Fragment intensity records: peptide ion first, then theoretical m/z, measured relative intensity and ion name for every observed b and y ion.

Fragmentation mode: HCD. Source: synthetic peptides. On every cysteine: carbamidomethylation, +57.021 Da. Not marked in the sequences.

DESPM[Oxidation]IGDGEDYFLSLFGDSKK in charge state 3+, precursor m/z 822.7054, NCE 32
(147.113,12) y1
(245.077,61) b2
(275.208,4) y2
(332.109,15) b3
(362.240,19) y3
(397.724,5) y7++
(441.240,5) y8++
(497.782,10) y9++
(534.288,38) y5
(571.316,8) y10++
(576.197,10) b5
(652.848,5) y11++
(681.357,55) y6
(689.281,4) b6
(794.441,29) y7
(803.393,12) y14++
(881.473,100) y8
(889.418,26) y16++
(918.351,9) b9
(945.960,16) y17++
(994.557,45) y9
(1019.477,11) y18++
(1068.004,31) y19++
(1111.520,5) y20++
(1160.502,4) b21++
(1304.688,7) y11
(1419.715,7) y12
(1605.780,6) y14

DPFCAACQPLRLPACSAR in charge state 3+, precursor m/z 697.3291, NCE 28
(175.119,2) y1
(213.087,16) b2
(331.158,1) y6++
(360.155,17) b3
(465.751,2) y8++
(520.186,9) b4
(522.293,1) y9++
(570.819,12) y10++
(591.223,6) b5
(634.848,7) y11++
(658.797,2) b11++
(661.309,7) y6
(662.260,4) b6
(714.864,25) y12++
(750.382,49) y13++
(774.393,2) y7
(785.901,86) y14++
(822.291,1) b7
(865.916,100) y15++
(939.450,39) y16++
(950.349,1) b8
(987.977,1) y17++

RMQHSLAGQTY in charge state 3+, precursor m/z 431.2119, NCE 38
(182.081,45) y1
(208.607,1) b3++
(277.137,39) b4++
(283.129,8) y2
(288.149,3) b2
(320.653,100) b5++
(377.195,25) b6++
(412.713,21) b7++
(416.207,27) b3
(441.224,10) b8++
(505.253,1) b9++
(553.266,19) b4
(640.298,21) b5
(652.330,1) y6
(753.382,6) b6
(824.420,3) b7
(881.441,11) b8
(1009.500,1) b9